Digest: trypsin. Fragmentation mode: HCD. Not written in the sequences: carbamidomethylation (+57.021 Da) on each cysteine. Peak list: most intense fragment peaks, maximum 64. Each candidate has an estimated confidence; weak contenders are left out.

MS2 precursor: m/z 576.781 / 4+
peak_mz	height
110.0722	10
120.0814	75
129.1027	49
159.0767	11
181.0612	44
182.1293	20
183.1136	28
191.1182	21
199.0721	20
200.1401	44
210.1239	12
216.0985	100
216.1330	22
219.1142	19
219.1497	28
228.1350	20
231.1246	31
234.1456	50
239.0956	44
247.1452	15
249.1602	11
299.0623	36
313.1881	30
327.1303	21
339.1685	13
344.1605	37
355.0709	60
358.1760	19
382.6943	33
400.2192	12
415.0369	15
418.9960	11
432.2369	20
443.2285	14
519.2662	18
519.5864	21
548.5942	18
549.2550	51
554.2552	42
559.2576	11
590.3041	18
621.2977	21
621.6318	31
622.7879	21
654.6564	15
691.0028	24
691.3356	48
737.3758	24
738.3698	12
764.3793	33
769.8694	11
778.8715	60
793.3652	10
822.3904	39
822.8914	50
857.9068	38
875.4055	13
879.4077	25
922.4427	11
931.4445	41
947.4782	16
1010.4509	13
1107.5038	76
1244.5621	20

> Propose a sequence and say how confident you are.
1. SQQVFASPSKHPMDSKGEESK (confident, 99%)

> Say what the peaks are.
234.1456 → y2
549.2550 → y5
764.3793 → y7
382.6943 → y7²⁺
879.4077 → y8
1010.4509 → y9
1107.5038 → y10
554.2552 → y10²⁺
1244.5621 → y11
622.7879 → y11²⁺
778.8715 → y14²⁺
519.5864 → y14³⁺
822.3904 → y15²⁺
548.5942 → y15³⁺
857.9068 → y16²⁺
931.4445 → y17²⁺
621.2977 → y17³⁺
216.0985 → b2
344.1605 → b3
443.2285 → b4
129.1027 → y1-H2O
216.1330 → y2-H2O
769.8694 → y14-H2O²⁺
922.4427 → y17-H2O²⁺
199.0721 → b2-NH3
327.1303 → b3-NH3
159.0767 → internal AS
191.1182 → internal FA-CO
200.1401 → internal QV-CO
219.1142 → internal FA
219.1497 → internal VF-CO
228.1350 → internal QV
247.1452 → internal VF
313.1881 → internal PSK
400.2192 → internal SPSK
559.2576 → internal PMDSK
110.0722 → Imm-H
120.0814 → Imm-F
621.6318 → y17³⁺ 13C
822.8914 → y15²⁺ 13C